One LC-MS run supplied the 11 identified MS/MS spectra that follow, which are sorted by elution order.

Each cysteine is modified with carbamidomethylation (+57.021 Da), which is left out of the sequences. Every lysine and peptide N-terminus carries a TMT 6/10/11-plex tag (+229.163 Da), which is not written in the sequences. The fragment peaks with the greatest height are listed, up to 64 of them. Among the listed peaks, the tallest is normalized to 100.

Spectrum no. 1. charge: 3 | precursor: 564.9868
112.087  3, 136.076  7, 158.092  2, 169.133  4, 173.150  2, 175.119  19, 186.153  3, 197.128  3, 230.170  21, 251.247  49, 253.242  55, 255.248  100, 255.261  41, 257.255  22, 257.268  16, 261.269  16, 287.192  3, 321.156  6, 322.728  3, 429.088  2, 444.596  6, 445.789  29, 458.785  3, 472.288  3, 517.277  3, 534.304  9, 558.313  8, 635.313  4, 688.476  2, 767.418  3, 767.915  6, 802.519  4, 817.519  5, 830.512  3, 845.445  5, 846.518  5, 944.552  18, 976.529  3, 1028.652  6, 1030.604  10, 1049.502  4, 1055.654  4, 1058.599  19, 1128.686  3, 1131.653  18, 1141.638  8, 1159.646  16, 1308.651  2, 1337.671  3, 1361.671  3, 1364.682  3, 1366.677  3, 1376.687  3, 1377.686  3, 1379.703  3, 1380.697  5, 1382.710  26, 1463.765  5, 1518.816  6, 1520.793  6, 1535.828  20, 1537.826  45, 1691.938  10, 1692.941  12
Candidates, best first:
1) GKGENNTPVYR | secure
Theoretical neutral mass: 1691.9361 Da
Precursor mass error: +1.5 ppm
Precursor neutral mass: 1691.939 Da
Assignments:
imm R-17 112.087
imm Y 136.076
y1-17 158.092
y1 175.119
cleaved tag 230.170
b1 287.192
y2-17 321.156
b2^2+ 322.728
y4-17 517.277
y4 534.304
a4 802.519
b4 830.512
b5 944.552
a6 1030.604
y9 1049.502
b6 1058.599
a7 1131.653
b7-18 1141.638
b7 1159.646
prec 1692.941

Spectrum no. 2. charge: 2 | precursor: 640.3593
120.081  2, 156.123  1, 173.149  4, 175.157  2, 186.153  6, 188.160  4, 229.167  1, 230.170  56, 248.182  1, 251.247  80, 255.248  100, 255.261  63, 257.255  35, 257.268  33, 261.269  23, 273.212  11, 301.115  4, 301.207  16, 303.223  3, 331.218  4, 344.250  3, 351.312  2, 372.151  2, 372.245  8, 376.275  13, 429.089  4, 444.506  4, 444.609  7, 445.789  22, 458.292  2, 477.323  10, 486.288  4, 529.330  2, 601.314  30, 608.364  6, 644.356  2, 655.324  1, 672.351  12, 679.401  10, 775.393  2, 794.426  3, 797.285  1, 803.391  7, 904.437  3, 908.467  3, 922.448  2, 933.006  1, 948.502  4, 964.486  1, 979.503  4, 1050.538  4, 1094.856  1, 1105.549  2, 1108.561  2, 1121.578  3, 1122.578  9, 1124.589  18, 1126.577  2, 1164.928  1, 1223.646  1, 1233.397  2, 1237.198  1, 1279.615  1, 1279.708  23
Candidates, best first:
1) AANDAMTK | secure
Theoretical neutral mass: 1278.7008 Da
Precursor mass error: +2.6 ppm
Precursor neutral mass: 1278.704 Da
Assignments:
cleaved tag 230.170
a1 273.212
AND internal 301.115
b1 301.207
a2 344.250
ANDA internal 372.151
b2 372.245
y1 376.275
a3 458.292
y2 477.323
b3 486.288
b4 601.314
y3 608.364
a5 644.356
b5-17 655.324
b5 672.351
y4 679.401
a6 775.393
y5 794.426
b6 803.391
b7 904.437
y6 908.467
y7 979.503
prec 1279.708

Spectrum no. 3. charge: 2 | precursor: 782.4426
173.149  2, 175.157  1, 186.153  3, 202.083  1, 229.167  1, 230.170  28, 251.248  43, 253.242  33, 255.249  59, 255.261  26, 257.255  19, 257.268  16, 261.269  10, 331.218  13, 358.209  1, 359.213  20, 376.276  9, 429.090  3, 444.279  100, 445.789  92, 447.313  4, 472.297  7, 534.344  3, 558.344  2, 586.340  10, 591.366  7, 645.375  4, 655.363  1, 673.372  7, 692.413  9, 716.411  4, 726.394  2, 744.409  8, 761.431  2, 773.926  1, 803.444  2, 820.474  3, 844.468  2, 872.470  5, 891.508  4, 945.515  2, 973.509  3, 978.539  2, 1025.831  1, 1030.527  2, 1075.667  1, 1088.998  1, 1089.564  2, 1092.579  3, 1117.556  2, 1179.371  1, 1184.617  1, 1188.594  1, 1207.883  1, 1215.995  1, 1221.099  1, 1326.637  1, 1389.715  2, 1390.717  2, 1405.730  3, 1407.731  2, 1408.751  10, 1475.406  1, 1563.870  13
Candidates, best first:
1) ELNSAQTGSAK | secure
Theoretical neutral mass: 1562.8670 Da
Precursor mass error: +2.3 ppm
Precursor neutral mass: 1562.871 Da
Assignments:
cleaved tag 230.170
a1 331.218
b1 359.213
y1 376.276
y2 447.313
b2 472.297
y3 534.344
a3 558.344
b3 586.340
y4 591.366
a4 645.375
b4-18 655.363
b4 673.372
y5 692.413
a5 716.411
b5-18 726.394
b5 744.409
prec-17^2+ 773.926
y6-17 803.444
y6 820.474
a6 844.468
b6 872.470
y7 891.508
a7 945.515
b7 973.509
y8 978.539
b8 1030.527
y9 1092.579
prec 1563.870

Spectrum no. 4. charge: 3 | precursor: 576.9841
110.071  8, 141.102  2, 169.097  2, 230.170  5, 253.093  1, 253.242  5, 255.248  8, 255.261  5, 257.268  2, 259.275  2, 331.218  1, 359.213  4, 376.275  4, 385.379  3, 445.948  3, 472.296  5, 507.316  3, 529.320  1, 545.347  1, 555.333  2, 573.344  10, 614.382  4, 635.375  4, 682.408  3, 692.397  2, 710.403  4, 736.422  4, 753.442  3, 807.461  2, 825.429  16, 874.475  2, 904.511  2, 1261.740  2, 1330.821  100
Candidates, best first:
1) EITHDPATGAMK | secure
Theoretical neutral mass: 1727.9282 Da
Precursor mass error: +1.3 ppm
Precursor neutral mass: 1727.930 Da
Assignments:
imm H 110.071
cleaved tag 230.170
a1 331.218
b1 359.213
y1 376.275
b2 472.296
y2 507.316
a3 545.347
b3-18 555.333
b3 573.344
y4 635.375
a4 682.408
b4-18 692.397
b4 710.403
y5 736.422
y6 807.461
b5 825.429
y7 904.511

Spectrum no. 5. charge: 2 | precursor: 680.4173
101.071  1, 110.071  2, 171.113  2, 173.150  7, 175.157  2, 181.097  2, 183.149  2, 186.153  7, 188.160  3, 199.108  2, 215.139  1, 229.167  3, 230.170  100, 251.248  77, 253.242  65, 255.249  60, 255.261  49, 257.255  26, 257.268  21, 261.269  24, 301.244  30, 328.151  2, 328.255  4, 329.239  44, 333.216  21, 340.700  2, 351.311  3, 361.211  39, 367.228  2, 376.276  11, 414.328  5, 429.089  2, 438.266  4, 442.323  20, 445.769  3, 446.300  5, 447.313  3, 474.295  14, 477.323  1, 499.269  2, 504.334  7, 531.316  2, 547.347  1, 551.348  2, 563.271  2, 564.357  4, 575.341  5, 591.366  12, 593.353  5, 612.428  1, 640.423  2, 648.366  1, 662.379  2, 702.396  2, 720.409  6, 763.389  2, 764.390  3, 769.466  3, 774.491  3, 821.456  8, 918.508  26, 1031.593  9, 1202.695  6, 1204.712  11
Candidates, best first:
1) VIPTESGAK | secure
Theoretical neutral mass: 1358.8175 Da
Precursor mass error: +1.9 ppm
Precursor neutral mass: 1358.820 Da
Assignments:
cleaved tag 230.170
a1 301.244
PTE internal 328.151
b1 329.239
y1 376.276
a2 414.328
b2 442.323
y2 447.313
y3 504.334
y4 591.366
a4 612.428
b4 640.423
y5-18 702.396
y5 720.409
b5 769.466
y6 821.456
y7 918.508
y8 1031.593

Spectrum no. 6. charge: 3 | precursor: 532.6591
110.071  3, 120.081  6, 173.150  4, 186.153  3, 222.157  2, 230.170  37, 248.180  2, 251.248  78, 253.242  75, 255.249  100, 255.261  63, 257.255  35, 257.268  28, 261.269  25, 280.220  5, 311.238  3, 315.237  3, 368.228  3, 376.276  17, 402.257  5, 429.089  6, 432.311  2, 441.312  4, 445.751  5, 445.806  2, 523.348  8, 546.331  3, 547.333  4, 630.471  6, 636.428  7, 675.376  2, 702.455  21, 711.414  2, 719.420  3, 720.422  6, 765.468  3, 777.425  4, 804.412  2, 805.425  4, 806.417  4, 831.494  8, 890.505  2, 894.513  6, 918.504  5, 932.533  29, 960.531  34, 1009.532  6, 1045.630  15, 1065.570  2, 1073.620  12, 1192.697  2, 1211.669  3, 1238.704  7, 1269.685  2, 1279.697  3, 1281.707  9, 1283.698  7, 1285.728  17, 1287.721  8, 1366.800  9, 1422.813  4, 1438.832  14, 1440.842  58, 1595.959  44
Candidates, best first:
1) KDEELFK | probable
Theoretical neutral mass: 1594.9539 Da
Precursor mass error: +1.0 ppm
Precursor neutral mass: 1594.955 Da
Assignments:
imm F 120.081
cleaved tag 230.170
y1 376.276
y2 523.348
y3 636.428
b2 702.455
y4 765.468
b3 831.494
y5 894.513
b4 960.531
y6 1009.532
a5 1045.630
b5 1073.620
prec 1595.959

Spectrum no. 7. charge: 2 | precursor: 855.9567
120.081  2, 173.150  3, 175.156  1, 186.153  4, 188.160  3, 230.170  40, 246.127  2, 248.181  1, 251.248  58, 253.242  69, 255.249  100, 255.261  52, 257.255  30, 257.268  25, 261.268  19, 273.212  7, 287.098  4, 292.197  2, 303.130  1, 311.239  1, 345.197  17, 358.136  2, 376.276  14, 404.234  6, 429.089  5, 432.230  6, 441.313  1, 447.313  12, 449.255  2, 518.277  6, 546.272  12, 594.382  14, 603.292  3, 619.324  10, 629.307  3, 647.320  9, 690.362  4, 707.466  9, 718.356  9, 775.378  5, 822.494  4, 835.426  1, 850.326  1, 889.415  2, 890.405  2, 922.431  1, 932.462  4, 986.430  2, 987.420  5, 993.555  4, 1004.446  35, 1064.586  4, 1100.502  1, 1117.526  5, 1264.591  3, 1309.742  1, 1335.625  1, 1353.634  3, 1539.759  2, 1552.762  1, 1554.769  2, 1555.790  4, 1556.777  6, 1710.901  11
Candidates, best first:
1) DSNTAGNDIFAK | secure
Theoretical neutral mass: 1709.8990 Da
Precursor mass error: -0.1 ppm
Precursor neutral mass: 1709.899 Da
Assignments:
imm F 120.081
cleaved tag 230.170
GND internal 287.098
SNT internal 303.130
b1 345.197
AGND internal 358.136
y1 376.276
a2 404.234
b2 432.230
y2 447.313
a3 518.277
b3 546.272
y3 594.382
a4 619.324
b4-18 629.307
b4 647.320
a5 690.362
y4 707.466
b5 718.356
b6 775.378
y5 822.494
b7 889.415
b8-18 986.430
b8-17 987.420
y7 993.555
b8 1004.446
y8 1064.586
b9-17 1100.502
b9 1117.526
b10 1264.591
b11 1335.625
prec 1710.901

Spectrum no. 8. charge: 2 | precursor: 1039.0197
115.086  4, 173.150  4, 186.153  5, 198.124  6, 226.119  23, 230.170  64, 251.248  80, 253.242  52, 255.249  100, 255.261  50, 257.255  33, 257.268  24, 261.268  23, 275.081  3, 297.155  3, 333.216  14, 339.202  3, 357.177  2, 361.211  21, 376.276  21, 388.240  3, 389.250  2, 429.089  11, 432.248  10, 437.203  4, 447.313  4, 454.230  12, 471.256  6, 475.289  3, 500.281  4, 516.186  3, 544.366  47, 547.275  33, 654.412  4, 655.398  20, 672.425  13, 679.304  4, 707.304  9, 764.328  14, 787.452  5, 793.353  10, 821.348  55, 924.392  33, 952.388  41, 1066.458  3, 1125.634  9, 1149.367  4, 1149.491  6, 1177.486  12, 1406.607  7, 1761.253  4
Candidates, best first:
1) MADCGGMPQIDQPAK | secure
Theoretical neutral mass: 2076.0208 Da
Precursor mass error: +1.9 ppm
Precursor neutral mass: 2076.025 Da
Assignments:
cleaved tag 230.170
CGG internal 275.081
QPA internal 297.155
a1 333.216
PQI internal 339.202
QID internal 357.177
b1 361.211
y1 376.276
b2 432.248
y2 447.313
PQID internal 454.230
y3 544.366
b3 547.275
y4-18 654.412
y4-17 655.398
y4 672.425
b4 707.304
b5 764.328
y5 787.452
a6 793.353
b6 821.348
a7 924.392
b7 952.388

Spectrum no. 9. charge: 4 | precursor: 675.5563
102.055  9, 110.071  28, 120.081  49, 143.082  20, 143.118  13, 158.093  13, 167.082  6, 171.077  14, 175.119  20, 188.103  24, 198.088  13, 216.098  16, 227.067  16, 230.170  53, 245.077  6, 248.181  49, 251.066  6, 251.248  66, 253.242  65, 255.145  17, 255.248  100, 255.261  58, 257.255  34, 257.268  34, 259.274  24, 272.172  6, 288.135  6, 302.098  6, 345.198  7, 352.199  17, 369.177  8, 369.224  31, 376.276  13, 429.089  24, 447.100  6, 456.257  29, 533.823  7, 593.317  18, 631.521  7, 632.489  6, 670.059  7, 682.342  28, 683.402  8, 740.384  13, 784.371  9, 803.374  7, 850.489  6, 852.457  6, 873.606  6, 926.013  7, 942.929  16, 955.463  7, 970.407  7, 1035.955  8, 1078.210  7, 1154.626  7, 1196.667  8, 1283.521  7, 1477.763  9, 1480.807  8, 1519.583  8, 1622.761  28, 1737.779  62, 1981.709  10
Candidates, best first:
1) NTEDGLNAFDGSDSCFFHSPPR | probable
Theoretical neutral mass: 2698.1921 Da
Precursor mass error: +1.5 ppm
Precursor neutral mass: 2698.196 Da
Assignments:
imm E 102.055
imm H 110.071
imm F 120.081
y1-17 158.093
y1 175.119
cleaved tag 230.170
y2-17 255.145
y2 272.172
EDG internal 302.098
y3-17 352.199
y3 369.224
y4 456.257
y5 593.317
y6 740.384
b7-18 955.463

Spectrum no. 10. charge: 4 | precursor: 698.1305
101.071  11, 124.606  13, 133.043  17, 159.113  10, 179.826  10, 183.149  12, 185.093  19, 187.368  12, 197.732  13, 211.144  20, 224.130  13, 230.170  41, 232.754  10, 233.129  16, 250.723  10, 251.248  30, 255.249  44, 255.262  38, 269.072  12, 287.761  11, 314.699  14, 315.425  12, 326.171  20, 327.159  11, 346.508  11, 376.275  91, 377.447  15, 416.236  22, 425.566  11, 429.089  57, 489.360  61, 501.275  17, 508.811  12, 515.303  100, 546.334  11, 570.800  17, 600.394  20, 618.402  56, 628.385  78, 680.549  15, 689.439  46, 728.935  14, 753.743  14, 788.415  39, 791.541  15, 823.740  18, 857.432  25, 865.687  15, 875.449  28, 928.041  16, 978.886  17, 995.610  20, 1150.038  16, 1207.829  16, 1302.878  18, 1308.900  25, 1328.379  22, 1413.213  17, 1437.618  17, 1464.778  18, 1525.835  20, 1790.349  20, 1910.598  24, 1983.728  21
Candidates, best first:
1) GEVICSVTTAQPLDEASLAELK | probable
Theoretical neutral mass: 2788.4934 Da
Precursor mass error: -0.2 ppm
Precursor neutral mass: 2788.493 Da
Assignments:
imm Q 101.071
imm C(cam) 133.043
cleaved tag 230.170
PLD internal 326.171
y1 376.275
b2 416.236
y2 489.360
b3 515.303
y3-18 600.394
y3 618.402
b4 628.385
y4 689.439
b5 788.415
b6-18 857.432
b6 875.449
y12-17 1525.835

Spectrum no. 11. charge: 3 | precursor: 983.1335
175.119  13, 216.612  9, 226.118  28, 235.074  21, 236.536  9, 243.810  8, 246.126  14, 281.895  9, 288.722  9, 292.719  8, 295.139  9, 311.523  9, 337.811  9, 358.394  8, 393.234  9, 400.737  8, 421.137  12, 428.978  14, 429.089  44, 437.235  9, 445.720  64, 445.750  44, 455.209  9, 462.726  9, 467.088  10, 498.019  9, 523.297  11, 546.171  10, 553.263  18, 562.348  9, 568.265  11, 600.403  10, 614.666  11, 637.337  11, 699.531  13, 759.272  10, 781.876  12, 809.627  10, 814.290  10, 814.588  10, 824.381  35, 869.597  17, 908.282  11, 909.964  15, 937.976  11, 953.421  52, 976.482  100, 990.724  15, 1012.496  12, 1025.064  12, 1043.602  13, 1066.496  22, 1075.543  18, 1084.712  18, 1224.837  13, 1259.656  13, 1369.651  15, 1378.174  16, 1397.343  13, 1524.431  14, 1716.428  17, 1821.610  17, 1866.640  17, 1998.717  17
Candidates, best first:
1) YCVGDEISM[+15.9949]ADICLVPQVYNAER | probable
Theoretical neutral mass: 2946.3765 Da
Precursor mass error: +0.8 ppm
Precursor neutral mass: 2946.379 Da
Assignments:
y1 175.119
b1 393.234
SM[+15.9949]AD internal 421.137
b2 553.263
b5 824.381
b6 953.421
y8 976.482
b7 1066.496
y9 1075.543

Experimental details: Sample origin: Cyprinodon variegatus. Sample conditions: run type: fraction series; material: liver; sex: male; TMT mix: 5 ethinyl estradiol 100 ng/L pools and 5 solvent control (DMSO) pools; time: 7 days exposure. Proteins were subjected to digestion with trypsin. What were the spectra measured on? LTQ Orbitrap Elite.